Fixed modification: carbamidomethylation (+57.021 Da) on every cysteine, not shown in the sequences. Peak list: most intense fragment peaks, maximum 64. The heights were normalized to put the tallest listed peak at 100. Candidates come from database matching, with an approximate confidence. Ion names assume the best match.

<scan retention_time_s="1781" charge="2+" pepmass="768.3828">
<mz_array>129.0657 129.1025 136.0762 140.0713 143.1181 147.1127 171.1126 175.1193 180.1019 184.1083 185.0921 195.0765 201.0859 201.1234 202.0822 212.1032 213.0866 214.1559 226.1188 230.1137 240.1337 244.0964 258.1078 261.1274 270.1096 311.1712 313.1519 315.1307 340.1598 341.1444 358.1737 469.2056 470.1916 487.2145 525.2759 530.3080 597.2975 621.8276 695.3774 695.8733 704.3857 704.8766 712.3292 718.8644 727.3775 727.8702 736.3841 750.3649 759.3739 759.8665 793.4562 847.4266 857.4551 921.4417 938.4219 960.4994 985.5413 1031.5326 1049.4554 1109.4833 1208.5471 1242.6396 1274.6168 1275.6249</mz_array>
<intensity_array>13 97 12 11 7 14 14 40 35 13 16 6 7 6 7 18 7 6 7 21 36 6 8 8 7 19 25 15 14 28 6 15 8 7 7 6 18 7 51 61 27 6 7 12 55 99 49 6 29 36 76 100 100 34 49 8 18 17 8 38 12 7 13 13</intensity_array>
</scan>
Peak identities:
175.1193  y1
212.1032  b2-H2O
213.0866  b2-NH3
230.1137  b2
258.1078  internal GAE
270.1096  b3-NH3
340.1598  b4-H2O
341.1444  b4-NH3
358.1737  b4
469.2056  b5-H2O
470.1916  b5-NH3
487.2145  b5
525.2759  y8^2
597.2975  b6-H2O
736.3841  p-CH4SO^2
759.3739  p-H2O^2
759.8665  p-NH3^2
857.4551  y7-CH4SO
921.4417  y7
1031.5326  y8-H2O
Possible sequences:
1. QTGAEKPLM[Oxidation]EIM[Oxidation]R (good)
PTMs: oxidation on M9 and oxidation on M12
Calculated monoisotopic mass: 1534.7484 Da
Precursor mass error: +1.8 ppm
Matched intensity: 31%
Backbone bonds with an ion: 5 of 12
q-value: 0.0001
Residues the ladder does not order: Q1-T2, G3-A4, P7-M12

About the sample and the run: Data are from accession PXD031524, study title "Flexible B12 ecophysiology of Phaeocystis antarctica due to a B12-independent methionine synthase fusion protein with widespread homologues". Sample from Phaeocystis antarctica. The peptides result from digestion with trypsin. The mass spectrometer used for acquisition was Q Exactive.